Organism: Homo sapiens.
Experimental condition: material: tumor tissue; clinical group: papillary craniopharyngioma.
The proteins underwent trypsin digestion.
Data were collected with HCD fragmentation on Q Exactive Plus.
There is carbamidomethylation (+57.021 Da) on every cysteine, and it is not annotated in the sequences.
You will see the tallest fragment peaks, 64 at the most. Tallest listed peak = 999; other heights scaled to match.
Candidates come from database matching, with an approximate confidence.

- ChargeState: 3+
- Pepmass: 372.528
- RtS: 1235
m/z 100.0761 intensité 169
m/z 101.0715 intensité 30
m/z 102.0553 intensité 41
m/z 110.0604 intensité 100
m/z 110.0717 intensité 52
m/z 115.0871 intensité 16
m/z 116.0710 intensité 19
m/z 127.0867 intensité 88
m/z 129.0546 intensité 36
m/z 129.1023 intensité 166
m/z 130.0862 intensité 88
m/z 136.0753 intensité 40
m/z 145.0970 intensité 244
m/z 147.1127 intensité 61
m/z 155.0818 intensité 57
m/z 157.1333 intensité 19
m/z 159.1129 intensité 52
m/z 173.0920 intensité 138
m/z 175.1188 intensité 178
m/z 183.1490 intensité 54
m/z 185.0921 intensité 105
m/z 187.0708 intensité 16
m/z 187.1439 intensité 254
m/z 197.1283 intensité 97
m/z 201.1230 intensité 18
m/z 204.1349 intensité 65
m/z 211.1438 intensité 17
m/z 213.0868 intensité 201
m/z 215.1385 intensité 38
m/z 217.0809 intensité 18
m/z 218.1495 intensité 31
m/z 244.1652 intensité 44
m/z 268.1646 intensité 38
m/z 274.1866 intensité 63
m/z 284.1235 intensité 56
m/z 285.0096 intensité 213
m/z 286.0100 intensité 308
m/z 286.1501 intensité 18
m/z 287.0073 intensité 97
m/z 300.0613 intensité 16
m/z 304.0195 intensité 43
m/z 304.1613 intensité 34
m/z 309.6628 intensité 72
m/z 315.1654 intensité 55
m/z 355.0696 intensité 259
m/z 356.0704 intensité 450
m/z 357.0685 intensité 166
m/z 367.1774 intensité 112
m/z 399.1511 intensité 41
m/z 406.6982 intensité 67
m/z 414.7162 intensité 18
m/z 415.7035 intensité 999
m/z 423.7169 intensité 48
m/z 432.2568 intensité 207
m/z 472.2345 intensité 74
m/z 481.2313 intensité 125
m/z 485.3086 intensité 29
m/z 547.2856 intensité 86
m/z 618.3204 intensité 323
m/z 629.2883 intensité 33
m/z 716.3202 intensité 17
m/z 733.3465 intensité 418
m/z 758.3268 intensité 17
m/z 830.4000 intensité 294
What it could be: {"ATLPDADKER": "secure, 99%"}
Elemental formula: C46H78N14O18
Calculated mass: 1114.5619 Da
Matched intensity: 58%
Cleavages seen: 8 of 9
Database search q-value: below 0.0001
Protein's organism: Homo sapiens
Peak identities: 102.0553 (imm(E)), 145.0970 (a2), 155.0818 (b2-H2O), 173.0920 (b2), 175.1188 (y1), 183.1490 (internal LP-CO), 185.0921 (internal PD-CO), 187.0708 (internal DA), 187.1439 (internal TL-CO), 197.1283 (internal TL-H2O), 211.1438 (internal LP), 213.0868 (internal PD), 215.1385 (internal TL), 268.1646 (b3-H2O), 284.1235 (internal PDA), 286.1501 (y2-H2O), 304.1613 (y2), 309.6628 (y5++), 315.1654 (y8+++), 367.1774 (y6++), 399.1511 (internal PDAD), 406.6982 (y7-H2O++), 415.7035 (y7++), 432.2568 (y3), 547.2856 (y4), 618.3204 (y5), 716.3202 (y6-NH3), 733.3465 (y6), 830.4000 (y7)